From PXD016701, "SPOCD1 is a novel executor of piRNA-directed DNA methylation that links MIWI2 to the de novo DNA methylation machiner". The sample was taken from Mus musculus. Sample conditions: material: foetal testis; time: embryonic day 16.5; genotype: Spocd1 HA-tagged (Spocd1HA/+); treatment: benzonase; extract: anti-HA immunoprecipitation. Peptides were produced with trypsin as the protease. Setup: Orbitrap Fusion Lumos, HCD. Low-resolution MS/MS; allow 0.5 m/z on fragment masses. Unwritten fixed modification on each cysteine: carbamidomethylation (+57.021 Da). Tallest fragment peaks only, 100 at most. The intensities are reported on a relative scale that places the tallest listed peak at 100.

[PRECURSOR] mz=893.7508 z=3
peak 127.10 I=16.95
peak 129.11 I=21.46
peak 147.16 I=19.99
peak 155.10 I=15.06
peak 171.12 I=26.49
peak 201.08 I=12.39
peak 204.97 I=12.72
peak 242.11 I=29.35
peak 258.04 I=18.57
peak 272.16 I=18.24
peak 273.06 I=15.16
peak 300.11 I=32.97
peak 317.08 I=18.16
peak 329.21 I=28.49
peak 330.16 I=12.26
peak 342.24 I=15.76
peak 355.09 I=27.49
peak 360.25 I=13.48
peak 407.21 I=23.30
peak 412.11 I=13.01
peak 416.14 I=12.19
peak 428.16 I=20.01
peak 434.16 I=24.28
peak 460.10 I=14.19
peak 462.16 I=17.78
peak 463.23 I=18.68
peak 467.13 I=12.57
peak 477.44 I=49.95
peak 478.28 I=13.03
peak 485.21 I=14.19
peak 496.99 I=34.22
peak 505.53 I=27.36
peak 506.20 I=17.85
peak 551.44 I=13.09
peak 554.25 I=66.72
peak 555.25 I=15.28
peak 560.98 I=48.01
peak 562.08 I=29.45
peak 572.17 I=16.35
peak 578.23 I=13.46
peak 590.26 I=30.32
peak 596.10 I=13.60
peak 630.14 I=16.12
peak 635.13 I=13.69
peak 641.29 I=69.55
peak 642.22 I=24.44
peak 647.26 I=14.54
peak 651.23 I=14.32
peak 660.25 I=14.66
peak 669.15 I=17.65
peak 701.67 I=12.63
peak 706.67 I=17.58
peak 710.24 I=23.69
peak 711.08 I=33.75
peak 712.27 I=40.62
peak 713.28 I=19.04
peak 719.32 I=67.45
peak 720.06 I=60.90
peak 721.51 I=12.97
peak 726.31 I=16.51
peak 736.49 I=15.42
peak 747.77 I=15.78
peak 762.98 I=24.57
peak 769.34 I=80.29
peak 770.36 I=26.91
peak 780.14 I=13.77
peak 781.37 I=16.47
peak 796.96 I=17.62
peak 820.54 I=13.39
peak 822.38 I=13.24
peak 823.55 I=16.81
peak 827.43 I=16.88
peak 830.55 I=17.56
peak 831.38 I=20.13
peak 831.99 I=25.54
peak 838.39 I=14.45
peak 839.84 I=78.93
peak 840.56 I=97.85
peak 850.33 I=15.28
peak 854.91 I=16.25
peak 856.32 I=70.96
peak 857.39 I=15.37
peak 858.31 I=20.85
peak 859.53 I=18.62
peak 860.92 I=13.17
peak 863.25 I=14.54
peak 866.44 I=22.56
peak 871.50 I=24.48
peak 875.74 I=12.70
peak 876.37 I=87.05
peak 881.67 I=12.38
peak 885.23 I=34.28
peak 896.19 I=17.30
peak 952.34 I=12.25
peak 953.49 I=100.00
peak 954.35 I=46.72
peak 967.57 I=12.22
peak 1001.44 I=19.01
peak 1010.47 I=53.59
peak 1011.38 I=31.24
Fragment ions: no ion series assigned
Peptide: unknown
Precursor neutral mass: 2678.231 Da